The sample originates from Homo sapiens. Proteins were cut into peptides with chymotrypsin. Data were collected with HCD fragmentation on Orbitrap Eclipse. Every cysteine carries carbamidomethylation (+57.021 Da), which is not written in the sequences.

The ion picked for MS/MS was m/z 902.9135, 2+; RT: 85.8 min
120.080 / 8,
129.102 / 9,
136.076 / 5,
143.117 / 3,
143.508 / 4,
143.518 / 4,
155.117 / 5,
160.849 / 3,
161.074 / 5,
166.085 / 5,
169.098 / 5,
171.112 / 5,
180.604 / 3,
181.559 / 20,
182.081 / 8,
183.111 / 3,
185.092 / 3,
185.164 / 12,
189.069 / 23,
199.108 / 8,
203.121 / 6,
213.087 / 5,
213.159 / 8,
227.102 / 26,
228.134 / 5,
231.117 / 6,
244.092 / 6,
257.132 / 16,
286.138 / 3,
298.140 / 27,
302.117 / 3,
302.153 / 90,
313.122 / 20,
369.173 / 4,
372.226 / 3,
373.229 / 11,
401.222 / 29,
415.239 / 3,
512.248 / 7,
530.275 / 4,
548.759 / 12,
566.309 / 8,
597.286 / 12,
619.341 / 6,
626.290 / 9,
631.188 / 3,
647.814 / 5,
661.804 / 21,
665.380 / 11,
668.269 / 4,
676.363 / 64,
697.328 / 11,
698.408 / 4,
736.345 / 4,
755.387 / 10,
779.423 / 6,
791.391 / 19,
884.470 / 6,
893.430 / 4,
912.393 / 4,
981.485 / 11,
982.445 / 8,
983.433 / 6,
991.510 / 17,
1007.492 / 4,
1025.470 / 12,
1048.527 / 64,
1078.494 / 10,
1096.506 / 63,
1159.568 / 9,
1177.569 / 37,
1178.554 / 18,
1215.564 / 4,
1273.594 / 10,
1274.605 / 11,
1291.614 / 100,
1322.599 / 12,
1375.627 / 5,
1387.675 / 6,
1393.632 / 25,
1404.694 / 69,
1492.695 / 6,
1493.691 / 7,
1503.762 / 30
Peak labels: 182.081 (y_1 +Y) | 313.122 (y_2 +M) | 169.098 (b_2 +AP) | 566.309 (b_5 +IFH) | 665.380 (b_6 +V) | 779.423 (b_7 +N) | 981.485 (b_9 +SD) | 1096.506 (b_10 +D) | 548.759 (b_10++) | 597.286 (b_11++ +P) | 1322.599 (b_12 +E) | 661.804 (b_12++) | 1393.632 (b_13 +A) | 697.328 (b_13++) | 1492.695 (b_14 +V) | 1078.494 (b_10-H2O) | 1375.627 (b_13-H2O) | 298.140 (PEA internal) | 302.153 (AVM internal) | 120.080 (imm F) | 136.076 (imm Y) | 1493.691 (b_14 isotope)
Suggested sequence: APIFHVNSDDPEAVMY
Confidence: 99%
Lower-ranked matches: n/a
Modified residues: none | Precursor error: -0.7 ppm | Matched intensity: 32% | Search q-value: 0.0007 | Protein: 2-oxoglutarate dehydrogenase complex component E1 (OGDH, Q02218) | Location: 470-485 | Organism: Homo sapiens | Observed mass: 1803.812 Da | Stretches of unproven order: A1-P2, I3-H5, S8-D9